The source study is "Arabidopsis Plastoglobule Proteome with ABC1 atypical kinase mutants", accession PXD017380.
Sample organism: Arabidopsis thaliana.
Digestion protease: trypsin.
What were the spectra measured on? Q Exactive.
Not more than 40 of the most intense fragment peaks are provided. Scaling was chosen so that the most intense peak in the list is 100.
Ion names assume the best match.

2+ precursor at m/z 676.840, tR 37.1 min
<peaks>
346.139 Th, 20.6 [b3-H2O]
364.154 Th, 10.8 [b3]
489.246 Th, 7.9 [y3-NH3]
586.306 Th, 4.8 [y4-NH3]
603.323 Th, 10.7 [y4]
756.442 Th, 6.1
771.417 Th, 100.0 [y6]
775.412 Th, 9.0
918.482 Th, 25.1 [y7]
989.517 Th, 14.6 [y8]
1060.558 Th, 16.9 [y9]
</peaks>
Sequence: EYAAFPAPW[Dioxidation]LR
How sure: 85%
Formula: C65H89N15O17 | Share of listed intensity explained: 93% | Bond coverage: 5 of 10 | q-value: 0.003 | Precursor neutral mass: 1351.665 Da